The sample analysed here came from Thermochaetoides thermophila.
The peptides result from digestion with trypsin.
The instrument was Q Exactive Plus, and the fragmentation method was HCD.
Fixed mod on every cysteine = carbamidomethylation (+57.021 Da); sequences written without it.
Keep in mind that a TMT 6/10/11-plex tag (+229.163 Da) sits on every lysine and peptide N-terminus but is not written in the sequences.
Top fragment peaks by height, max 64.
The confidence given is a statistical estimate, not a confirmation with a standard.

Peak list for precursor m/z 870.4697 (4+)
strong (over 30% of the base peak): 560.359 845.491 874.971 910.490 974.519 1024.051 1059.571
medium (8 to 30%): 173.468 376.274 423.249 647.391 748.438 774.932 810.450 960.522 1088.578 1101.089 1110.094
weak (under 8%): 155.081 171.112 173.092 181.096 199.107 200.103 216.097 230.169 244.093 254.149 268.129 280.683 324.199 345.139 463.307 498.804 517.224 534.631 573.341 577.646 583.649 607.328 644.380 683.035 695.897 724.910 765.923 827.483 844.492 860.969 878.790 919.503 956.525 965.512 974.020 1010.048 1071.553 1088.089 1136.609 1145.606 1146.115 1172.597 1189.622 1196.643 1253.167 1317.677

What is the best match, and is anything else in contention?
TLEAPVRPPAEGTAEAQVATATNEPTSPSK, very likely, 90%

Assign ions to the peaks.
[(376.274, "y1"), (463.307, "y2"), (560.359, "y3"), (280.683, "y3++"), (647.391, "y4"), (324.199, "y4++"), (748.438, "y5"), (845.491, "y6"), (423.249, "y6++"), (1088.578, "y8"), (1189.622, "y9"), (573.341, "b3"), (644.380, "b4"), (498.804, "b7++"), (695.897, "b11++"), (774.932, "b13++"), (810.450, "b14++"), (874.971, "b15++"), (910.490, "b16++"), (1024.051, "b18++"), (1059.571, "b19++"), (1110.094, "b20++"), (1145.606, "b21++"), (1253.167, "b23++"), (1317.677, "b24++"), (827.483, "y6-H2O"), (956.525, "y7-H2O"), (1071.553, "y8-NH3"), (1172.597, "y9-NH3"), (765.923, "b13-H2O++"), (965.512, "b17-H2O++"), (1101.089, "b20-H2O++"), (1136.609, "b21-H2O++"), (155.081, "int. TA-H2O"), (171.112, "int. VA"), (173.092, "int. TA"), (181.096, "int. PT-H2O"), (199.107, "int. PT"), (200.103, "int. AQ"), (216.097, "int. TN"), (244.093, "int. NE"), (345.139, "int. TNE"), (230.169, "cleaved tag"), (1146.115, "b21++ isotope")]

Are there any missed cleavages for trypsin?
The peptide contains none.